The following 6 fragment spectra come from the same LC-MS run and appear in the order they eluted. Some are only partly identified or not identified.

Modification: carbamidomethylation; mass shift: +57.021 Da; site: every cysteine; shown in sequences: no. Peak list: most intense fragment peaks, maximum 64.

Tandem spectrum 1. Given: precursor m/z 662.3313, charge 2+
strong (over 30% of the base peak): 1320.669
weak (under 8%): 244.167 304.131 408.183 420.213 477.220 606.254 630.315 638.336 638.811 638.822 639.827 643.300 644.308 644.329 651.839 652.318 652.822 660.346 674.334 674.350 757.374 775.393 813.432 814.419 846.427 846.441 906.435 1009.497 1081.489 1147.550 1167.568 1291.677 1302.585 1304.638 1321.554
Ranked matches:
1) GVGTYAIGQGTN[Deamidated]GK [tentative]
Explained peaks: 420.21 is y4, 644.31 is y7-H2O, 644.33 is b7-H2O, 757.37 is y8-H2O, 775.39 is y8, 846.43 is y9, 1009.50 is y10, 1167.57 is y12

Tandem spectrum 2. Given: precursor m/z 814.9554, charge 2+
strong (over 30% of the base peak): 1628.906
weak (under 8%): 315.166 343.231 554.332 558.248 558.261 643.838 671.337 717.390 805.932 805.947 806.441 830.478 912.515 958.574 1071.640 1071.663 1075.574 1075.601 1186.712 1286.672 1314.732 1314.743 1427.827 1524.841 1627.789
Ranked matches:
1) NSLENIKIYPNPVK [confident]
Molecular formula: C74H121N19O22
Explained intensity: 92%
Order taken from the database: N1-S2, E4-N5, P10-N11, P12-K14
Explained peaks: 315.17 is b3, 343.23 is y3, 554.33 is y5, 558.25 is b5, 643.84 is b11^2, 671.34 is b6, 717.39 is y6, 805.95 is precursor-H2O^2, 806.44 is precursor-NH3^2, 830.48 is y7, 912.52 is b8, 958.57 is y8, 1071.66 is y9, 1075.57 is b9, 1286.67 is b11, 1314.74 is y11, 1427.83 is y12, 1628.91 is precursor

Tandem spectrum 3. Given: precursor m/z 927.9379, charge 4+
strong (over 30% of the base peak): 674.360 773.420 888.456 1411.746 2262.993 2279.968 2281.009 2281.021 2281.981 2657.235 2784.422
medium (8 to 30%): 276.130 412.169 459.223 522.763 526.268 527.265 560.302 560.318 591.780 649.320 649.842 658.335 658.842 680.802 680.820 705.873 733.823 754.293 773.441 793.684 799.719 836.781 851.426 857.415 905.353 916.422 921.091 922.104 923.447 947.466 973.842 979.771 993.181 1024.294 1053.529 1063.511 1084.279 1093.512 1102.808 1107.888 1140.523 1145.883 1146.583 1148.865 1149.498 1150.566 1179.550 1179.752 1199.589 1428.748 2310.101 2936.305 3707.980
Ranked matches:
1) LLYGHYAEPLGTLPQ[Deamidated]ADHFGESMEYDVNGNITR [tentative]
2) LLYGHYAEPLGTLPQADHFGESMEYDVNGNITR picked at isotope +1 [doubtful]
Either deamidation, or the instrument picked a heavier isotope.
Explained peaks (first sequence): 522.76 is b9^2, 526.27 is y9^2, 560.32 is y5, 649.32 is b12-H2O^2, 658.34 is b12^2, 658.84 is b12^2 iso1, 674.36 is y6, 705.87 is b13-H2O^2, 773.42 is y7, 888.46 is y8, 923.45 is precursor-H2O^4, 947.47 is b8, 1199.59 is b22^2, 1428.75 is b13, 2262.99 is y20-H2O, 2281.01 is y20, 2936.31 is b26

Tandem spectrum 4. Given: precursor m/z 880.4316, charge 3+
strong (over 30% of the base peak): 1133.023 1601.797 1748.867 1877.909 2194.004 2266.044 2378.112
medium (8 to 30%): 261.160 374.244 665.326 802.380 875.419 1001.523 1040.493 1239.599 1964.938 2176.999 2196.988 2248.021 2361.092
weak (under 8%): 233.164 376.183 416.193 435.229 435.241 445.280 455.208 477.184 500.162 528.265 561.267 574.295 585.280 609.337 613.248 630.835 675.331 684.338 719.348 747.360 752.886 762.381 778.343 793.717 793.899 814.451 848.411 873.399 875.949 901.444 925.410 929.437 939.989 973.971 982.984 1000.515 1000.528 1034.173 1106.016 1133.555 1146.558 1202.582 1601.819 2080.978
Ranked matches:
1) FLLADNSEFPEDLFVVHTEYPR picked at isotope +1 [tentative]
2) FLLADN[Deamidated]SEFPEDLFVVHTEYPR [tentative]
Either deamidation, or the instrument picked a heavier isotope.
Protein: Uncharacterized protein (D1631_12580, A0A3M7TKH7)
Species: Chryseobacterium nematophagum
Explained peaks (first sequence): 233.16 is a2, 261.16 is b2, 374.24 is b3, 435.24 is y3, 445.28 is b4, 574.30 is y9^2, 630.84 is y10^2, 665.33 is y5, 752.89 is y12^2, 802.38 is y6, 873.40 is b8-NH3, 901.44 is y7, 973.97 is y16-H2O^2, 982.98 is y16^2, 1000.52 is y8, 1001.52 is y8 iso1, 1133.02 is y19^2, 1601.80 is y13, 1748.87 is y14, 1877.91 is y15, 1964.94 is y16, 2177.00 is y18-NH3, 2194.00 is y18, 2248.02 is y19-NH3, 2361.09 is y20-NH3, 2378.11 is y20

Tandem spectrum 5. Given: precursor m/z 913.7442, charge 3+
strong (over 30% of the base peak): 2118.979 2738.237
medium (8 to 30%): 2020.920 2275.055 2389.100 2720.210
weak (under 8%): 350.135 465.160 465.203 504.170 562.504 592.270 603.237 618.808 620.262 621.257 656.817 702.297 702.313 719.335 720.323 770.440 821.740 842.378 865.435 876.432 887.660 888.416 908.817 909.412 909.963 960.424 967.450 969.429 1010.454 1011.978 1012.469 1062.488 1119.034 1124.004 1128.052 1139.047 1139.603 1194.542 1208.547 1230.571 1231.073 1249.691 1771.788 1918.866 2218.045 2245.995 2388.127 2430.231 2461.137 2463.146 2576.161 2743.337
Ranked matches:
1) YDAN[Deamidated]GVVTFDTQDTGFVHSSYGMVK [fairly confident]
Molecular formula: C121H175N29O42S
Explained intensity: 35%
Protein: DUF4843 domain-containing protein (D1632_03605, A0A3M7LHJ0)
Species: Chryseobacterium nematophagum
Order taken from the database: D10-D13, T14-K25
Explained peaks: 350.14 is b3, 465.16 is b4, 504.17 is b5-H2O, 603.24 is b6-H2O, 621.26 is b6, 656.82 is y12^2, 702.31 is b7-H2O, 720.32 is b7, 1010.45 is y18^2, 1194.54 is y11-NH3, 1231.07 is y23^2, 1771.79 is y16, 1918.87 is y17, 2118.98 is y19, 2218.05 is y20, 2275.06 is y21, 2461.14 is y23, 2576.16 is y24

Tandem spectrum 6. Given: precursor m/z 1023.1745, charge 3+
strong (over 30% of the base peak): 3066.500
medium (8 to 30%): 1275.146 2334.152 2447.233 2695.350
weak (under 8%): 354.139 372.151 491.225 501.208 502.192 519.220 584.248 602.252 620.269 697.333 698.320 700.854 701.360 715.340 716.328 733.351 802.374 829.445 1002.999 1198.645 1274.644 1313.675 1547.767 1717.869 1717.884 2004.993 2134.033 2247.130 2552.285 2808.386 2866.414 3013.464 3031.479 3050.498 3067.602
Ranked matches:
1) EAGNFTISLEGTEGLFSN[Deamidated]GQAIYLYDKK picked at isotope +1 [fairly confident]
Molecular formula: C138H208N32O47
Explained intensity: 89%
Protein: T9SS C-terminal target domain-containing protein (D1632_04965, A0A3M7LFJ5)
Species: Chryseobacterium nematophagum
Order taken from the database: E1-A2, G3-N4, G11-E13, G14-L15, G19-I22, Y23-K28
Explained peaks: 354.14 is b4-H2O, 372.15 is b4, 491.23 is a5, 501.21 is b5-H2O, 502.19 is b5-NH3, 519.22 is b5, 602.25 is b6-H2O, 620.27 is b6, 700.85 is y12^2, 701.36 is y12^2 iso1, 715.34 is b7-H2O, 716.33 is b7-NH3, 733.35 is b7, 802.37 is b8-H2O, 829.45 is y6, 1003.00 is y18^2, 1198.65 is y10, 1274.64 is y23^2, 1275.15 is y23^2 iso1, 1313.68 is y11, 1547.77 is y13, 1717.88 is y15, 2004.99 is y18, 2134.03 is y19, 2247.13 is y20, 2334.15 is y21, 2447.23 is y22, 2695.35 is y24, 2866.41 is y26, 3066.50 is precursor

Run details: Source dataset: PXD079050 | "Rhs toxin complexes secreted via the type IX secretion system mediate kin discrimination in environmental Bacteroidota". The origin of the sample is Chryseobacterium nematophagum. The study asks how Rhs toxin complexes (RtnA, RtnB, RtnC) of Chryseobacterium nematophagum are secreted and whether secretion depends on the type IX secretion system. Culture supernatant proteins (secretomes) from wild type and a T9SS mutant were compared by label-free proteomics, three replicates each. Proteins were digested with trypsin. Measured on timsTOF HT.